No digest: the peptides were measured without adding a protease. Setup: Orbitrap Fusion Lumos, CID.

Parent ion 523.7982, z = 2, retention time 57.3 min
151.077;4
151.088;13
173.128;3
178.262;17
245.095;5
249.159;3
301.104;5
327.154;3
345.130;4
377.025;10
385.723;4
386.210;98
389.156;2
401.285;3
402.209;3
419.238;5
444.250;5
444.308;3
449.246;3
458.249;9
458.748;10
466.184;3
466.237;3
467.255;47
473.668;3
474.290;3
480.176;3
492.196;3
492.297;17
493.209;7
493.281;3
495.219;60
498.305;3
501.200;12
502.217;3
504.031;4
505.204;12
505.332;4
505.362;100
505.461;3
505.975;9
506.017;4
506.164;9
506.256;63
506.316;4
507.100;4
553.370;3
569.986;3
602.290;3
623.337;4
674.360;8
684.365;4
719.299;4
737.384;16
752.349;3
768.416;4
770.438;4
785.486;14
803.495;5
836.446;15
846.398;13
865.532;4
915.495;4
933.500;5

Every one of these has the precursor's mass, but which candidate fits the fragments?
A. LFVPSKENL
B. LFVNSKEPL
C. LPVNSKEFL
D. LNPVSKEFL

LPVNSKEFL, choice C. The b and y ions that match come to 4 for A, 4 for B, 8 for C and 6 for D.

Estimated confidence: 99%
Marked peaks:
y5: 623.34
y6: 737.38
y7: 836.45
y8: 933.50
y8++: 467.26
b7: 768.42
b8: 915.50
b8++: 458.25
y8-NH3++: 458.75
b5-H2O: 493.28
b8-H2O++: 449.25